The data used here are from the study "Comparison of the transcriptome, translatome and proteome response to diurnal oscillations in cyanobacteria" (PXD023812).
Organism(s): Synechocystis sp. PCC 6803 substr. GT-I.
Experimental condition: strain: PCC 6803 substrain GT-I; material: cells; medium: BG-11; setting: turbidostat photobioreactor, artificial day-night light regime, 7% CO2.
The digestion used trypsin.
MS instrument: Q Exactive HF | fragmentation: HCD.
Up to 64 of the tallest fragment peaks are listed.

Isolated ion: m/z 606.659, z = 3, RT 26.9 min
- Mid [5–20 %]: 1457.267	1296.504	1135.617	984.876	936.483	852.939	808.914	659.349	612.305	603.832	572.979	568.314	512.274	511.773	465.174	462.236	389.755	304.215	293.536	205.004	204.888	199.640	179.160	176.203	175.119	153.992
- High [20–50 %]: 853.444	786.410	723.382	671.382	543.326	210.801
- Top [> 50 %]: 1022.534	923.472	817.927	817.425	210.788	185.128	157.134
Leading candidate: LAGNQQAIVHDQPGITR [99%]
Elemental formula: C77H128N26O25
Theoretical neutral mass: 1816.9544 Da
Bond coverage: 10 of 16
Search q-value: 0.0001
From protein: GTPase Der (der, P74120)
Position in protein: 23-39
Taxon: Synechocystis sp.
Precursor neutral mass: 1816.955 Da
Residues whose order the peaks leave open: G3-Q6, P13-T16
Peak annotations: 175.12: y1; 543.33: y5; 671.38: y6; 786.41: y7; 923.47: y8; 462.24: y8++; 1022.53: y9; 511.77: y9++; 1135.62: y10; 568.31: y10++; 603.83: y11++; 817.43: y15++; 852.94: y16++; 185.13: b2; 612.31: b6; 659.35: y12-NH3++; 723.38: y13-NH3++; 808.91: y15-NH3++; 157.13: a2; 512.27: y9++ isotope; 817.93: y15++ isotope